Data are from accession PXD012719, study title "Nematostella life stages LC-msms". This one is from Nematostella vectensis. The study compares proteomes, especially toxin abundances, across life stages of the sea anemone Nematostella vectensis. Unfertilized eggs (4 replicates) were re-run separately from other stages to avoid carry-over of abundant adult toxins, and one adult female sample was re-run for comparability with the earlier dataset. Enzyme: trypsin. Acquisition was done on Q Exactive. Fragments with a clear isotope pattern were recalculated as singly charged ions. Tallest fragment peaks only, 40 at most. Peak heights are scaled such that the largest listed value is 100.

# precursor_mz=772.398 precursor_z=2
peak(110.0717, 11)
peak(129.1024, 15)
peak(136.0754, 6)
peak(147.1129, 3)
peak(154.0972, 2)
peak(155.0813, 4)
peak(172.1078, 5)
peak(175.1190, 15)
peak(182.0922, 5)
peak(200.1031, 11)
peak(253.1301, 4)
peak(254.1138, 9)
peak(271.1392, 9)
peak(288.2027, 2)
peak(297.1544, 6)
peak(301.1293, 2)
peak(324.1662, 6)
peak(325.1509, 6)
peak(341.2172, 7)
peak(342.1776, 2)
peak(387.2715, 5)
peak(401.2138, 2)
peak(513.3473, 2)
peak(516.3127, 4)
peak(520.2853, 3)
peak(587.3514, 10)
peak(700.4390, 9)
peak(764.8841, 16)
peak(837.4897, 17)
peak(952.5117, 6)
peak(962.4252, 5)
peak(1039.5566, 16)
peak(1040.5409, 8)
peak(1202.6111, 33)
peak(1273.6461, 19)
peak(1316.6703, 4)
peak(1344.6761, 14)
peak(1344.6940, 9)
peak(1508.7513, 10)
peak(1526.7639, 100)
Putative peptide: QAAAYSDHLAEVLR [0.99]
PTMs: none
Monoisotopic mass: 1542.7791 Da
Bonds covered: 12 of 13
Protein: MICOS complex subunit MIC60 (NEMVEDRAFT_v1g50774, A7SYX7)
Species: Nematostella vectensis
Observed mass: 1542.781 Da
Peak assignments: 1202.6111 is y10, 1273.6461 is y11, 837.4897 is y7, 1039.5566 is y9, 175.1190 is y1, 110.0717 is H immonium, 200.1031 is b2, 587.3514 is y5, 271.1392 is b3, 1344.6940 is y12, 254.1138 is b3-NH3, 700.4390 is y6, 325.1509 is b4-NH3, 952.5117 is y8, 136.0754 is Y immonium, 324.1662 is b4-H2O, 172.1078 is a2, 387.2715 is y3, 182.0922 is b2-H2O, 516.3127 is y4, 253.1301 is b3-H2O, 520.2853 is y9²⁺, 342.1776 is b4, 288.2027 is y2